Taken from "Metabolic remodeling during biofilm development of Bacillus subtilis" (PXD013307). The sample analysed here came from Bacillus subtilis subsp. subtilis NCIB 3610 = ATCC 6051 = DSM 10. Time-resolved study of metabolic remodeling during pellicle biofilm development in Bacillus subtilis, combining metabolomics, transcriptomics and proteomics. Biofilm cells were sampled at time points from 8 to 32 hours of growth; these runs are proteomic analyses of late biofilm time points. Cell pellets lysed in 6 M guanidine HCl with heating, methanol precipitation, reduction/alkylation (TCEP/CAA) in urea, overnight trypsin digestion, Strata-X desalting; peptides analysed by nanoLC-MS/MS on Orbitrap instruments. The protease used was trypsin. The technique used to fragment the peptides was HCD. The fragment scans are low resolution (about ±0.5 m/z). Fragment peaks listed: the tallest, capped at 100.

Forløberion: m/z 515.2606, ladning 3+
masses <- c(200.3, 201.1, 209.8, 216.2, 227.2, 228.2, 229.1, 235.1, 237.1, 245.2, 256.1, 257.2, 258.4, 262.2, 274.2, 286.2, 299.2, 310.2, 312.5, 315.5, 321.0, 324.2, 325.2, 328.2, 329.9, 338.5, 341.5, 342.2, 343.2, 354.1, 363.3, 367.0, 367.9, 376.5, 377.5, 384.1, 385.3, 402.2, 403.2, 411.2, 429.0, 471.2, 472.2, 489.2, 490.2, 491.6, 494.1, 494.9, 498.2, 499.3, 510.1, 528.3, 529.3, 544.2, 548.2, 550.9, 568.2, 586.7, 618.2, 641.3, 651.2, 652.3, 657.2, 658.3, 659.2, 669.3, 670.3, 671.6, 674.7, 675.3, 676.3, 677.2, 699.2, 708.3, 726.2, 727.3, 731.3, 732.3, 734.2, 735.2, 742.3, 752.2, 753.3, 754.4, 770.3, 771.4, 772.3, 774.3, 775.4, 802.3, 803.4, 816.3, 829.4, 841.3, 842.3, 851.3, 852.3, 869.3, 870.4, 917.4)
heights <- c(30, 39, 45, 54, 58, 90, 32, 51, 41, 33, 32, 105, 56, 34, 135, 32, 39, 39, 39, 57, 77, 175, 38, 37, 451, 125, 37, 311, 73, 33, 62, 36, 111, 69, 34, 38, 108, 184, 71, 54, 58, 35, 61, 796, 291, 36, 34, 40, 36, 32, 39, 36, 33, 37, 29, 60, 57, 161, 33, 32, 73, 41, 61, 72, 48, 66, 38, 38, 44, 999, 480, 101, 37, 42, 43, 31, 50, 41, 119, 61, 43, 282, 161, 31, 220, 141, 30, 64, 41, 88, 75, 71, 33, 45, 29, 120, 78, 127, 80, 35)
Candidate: GFHPETTVWSQVR (prob. 0.99)
Calculated mass: 1542.7579 Da
Matched intensity: 51%
Bonds covered: 8 of 12
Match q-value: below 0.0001
Residues whose order the peaks leave open: G1-H3, P4-E5, V12-R13
Ion assignments:
- 274.2: y2
- 402.2: y3
- 489.2: y4
- 675.3: y5
- 774.3: y6
- 342.2: b3
- 568.2: b5
- 669.3: b6
- 770.3: b7
- 869.3: b8
- 257.2: y2-NH3
- 752.2: b7-H2O
- 851.3: b8-H2O
- 403.2: y3 13C
- 490.2: y4 13C
- 676.3: y5 13C
- 753.3: b7-H2O 13C
- 771.4: b7 13C
- 775.4: y6 13C
- 852.3: b8-H2O 13C
- 870.4: b8 13C